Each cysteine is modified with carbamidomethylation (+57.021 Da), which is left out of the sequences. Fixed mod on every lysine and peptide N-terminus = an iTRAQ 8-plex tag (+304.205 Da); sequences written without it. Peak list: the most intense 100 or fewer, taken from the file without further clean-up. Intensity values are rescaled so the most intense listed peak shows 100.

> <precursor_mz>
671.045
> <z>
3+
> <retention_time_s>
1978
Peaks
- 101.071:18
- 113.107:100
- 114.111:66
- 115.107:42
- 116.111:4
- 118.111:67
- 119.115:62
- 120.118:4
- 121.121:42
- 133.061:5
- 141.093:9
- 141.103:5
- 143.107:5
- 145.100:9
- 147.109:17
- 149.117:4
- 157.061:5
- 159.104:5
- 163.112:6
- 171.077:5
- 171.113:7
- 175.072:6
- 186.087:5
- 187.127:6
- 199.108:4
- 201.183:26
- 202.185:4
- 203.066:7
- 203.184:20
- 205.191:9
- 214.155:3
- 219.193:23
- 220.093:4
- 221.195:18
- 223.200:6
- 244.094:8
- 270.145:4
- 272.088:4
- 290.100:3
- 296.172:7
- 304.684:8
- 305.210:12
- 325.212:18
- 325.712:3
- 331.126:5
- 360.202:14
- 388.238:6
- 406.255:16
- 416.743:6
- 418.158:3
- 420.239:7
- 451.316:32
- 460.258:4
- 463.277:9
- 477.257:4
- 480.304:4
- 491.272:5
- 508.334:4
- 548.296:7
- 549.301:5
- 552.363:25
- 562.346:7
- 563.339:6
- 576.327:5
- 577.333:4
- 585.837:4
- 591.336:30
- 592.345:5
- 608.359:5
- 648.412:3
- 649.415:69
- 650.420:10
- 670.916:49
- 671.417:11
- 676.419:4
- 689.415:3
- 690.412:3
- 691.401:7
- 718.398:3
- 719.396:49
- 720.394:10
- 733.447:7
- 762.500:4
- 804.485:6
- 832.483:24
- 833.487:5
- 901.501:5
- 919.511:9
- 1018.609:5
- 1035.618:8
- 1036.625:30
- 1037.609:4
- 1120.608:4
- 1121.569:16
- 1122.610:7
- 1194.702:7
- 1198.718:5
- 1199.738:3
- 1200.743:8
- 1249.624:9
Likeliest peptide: TGQQLSSDQLPTK 99%
Modifications: only the fixed ones
Intensity explained: 60%
Order taken from the database: S7-D8
Matched peaks:
113.107	tag reporter
649.415	y3+
118.111	tag reporter
114.111	tag reporter
119.115	tag reporter
719.396	b4+
121.121	tag reporter
115.107	tag reporter
451.316	y1+
591.336	b3+
552.363	y2+
832.483	b5+
101.071	imm Q
325.212	y3++
1121.569	b8+
406.255	b1+
305.210	tag ion
720.394	b4+ isotope
650.420	y3+ isotope
1249.624	b9+
463.277	b2+
919.511	b6+
691.401	a4+
804.485	a5+
563.339	a3+
331.126	internal SDQ
901.501	b6-H2O+
833.487	b5+ isotope
120.118	tag reporter
116.111	tag reporter
762.500	y4+
418.158	internal SSDQ
325.712	y3++ isotope

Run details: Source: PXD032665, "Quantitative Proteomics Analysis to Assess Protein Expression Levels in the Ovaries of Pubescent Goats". Derived from Capra hircus. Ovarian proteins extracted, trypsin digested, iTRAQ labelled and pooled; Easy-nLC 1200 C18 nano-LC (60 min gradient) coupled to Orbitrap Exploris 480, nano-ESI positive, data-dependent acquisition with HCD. Experimental condition: strain: Anhui white goat; material: ovary; itraq mix: prepubertal and pubertal ovaries. Proteolytic enzyme: trypsin.